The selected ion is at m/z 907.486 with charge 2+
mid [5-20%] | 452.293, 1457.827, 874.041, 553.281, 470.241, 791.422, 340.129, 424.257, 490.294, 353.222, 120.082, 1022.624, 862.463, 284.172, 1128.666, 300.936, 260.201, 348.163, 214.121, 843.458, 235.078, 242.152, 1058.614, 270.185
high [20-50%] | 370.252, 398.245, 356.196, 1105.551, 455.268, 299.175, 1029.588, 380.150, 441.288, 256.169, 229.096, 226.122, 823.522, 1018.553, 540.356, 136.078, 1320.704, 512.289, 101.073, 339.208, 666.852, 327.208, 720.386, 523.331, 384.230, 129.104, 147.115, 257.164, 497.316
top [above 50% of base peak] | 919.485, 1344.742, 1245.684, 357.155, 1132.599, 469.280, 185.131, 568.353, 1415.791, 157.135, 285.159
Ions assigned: 101.073 immonium Q, 129.104 y1-H2O, 136.078 immonium Y, 147.115 y1, 229.096 b2, 284.172 y2, 340.129 b3-NH3, 356.196 internal-NQI, 357.155 b3, 470.241 b4, 512.289 y4, 1029.588 y8, 1128.666 y9, 1344.742 y11, 1457.827 y12
Matches:
1. NNQISEVYQLIDLHK - very high
Modified residues: none
Formula: C80H128N22O26
Calculated monoisotopic mass: 1812.9370 Da
Explained intensity: 24%
Backbone bonds with an ion: 8 of 14
Neutral mass: 1812.957 Da
Order taken from the database: S5-E6, Y8-I11, D12-L13
Likely also present: LAGGVAVINVGAATETELK, 2+, precursor 907.01. Ions: 185.131 b2, 242.152 b3, 260.201 y2, 299.175 b4, 398.245 b5, 469.280 b6, 490.294 y4, 568.353 b7, 720.386 y6, 791.422 y7, 862.463 y8, 919.485 y9, 1018.553 y10, 1132.599 y11, 1245.684 y12, 1415.791 y14

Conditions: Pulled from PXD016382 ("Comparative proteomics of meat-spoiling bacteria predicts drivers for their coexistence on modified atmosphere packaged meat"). The sample: material: bacterial cells; medium: meat simulation medium; time: exponential growth phase. Protease: trypsin. Instrument and fragmentation method: Q Exactive HF-X, HCD.